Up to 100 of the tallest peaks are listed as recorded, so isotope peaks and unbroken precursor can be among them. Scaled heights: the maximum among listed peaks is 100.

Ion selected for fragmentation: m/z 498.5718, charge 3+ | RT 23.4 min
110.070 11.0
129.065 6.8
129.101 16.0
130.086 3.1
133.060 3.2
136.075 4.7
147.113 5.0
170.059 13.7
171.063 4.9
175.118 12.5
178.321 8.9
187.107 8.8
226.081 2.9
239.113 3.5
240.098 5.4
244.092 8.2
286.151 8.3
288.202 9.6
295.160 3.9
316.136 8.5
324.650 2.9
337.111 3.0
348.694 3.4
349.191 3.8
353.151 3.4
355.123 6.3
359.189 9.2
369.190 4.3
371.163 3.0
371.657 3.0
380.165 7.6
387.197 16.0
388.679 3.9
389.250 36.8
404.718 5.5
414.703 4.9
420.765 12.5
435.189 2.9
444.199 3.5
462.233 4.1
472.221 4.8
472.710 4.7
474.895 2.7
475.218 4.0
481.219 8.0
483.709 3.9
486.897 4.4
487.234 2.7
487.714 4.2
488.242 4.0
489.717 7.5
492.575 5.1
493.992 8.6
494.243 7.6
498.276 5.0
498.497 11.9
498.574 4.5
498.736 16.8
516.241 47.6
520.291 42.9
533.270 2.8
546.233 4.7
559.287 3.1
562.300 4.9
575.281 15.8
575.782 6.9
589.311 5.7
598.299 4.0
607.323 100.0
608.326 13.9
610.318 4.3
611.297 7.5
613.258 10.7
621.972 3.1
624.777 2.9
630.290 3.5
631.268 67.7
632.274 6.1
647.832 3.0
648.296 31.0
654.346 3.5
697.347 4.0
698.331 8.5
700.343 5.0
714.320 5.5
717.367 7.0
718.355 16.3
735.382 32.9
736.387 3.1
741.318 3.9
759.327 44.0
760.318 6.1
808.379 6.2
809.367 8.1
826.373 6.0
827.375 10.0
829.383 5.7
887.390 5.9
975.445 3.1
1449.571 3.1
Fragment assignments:
mz,ion
175.118,y1
288.202,y2
389.250,y3
520.291,y4
607.323,y5
735.382,y6
286.151,b2
387.197,b3
516.241,b4
631.268,b5
316.136,b5++
759.327,b6
380.165,b6++
887.390,b7
444.199,b7++
487.714,b8++
589.311,y5-H2O
295.160,y5-H2O++
717.367,y6-H2O
718.355,y6-NH3
359.189,y6-H2O++
481.219,y8-NH3++
369.190,b3-H2O
613.258,b5-H2O
741.318,b6-H2O
371.163,b6-H2O++
371.657,b6-NH3++
435.189,b7-H2O++
498.574,parent+++
244.092,int DQ
608.326,y5 13C
632.274,b5 13C
736.387,y6 13C
Sequence: RETEDQQSMTLR (confidence 0.99)
Mods: none | Calculated mass: 1492.6940 Da | Precursor error: -0.3 ppm | Explained intensity: 57% | Backbone bonds with an ion: 10 of 11 | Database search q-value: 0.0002

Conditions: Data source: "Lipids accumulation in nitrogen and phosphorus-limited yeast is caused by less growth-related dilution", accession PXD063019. The study's record names Yarrowia lipolytica and Rhodotorula toruloides. Experimental condition: strain: IFO0880; material: cells; method: label-free data-dependent acquisition, Orbitrap Fusion Lumos. The peptides result from digestion with trypsin. Fragmentation = HCD.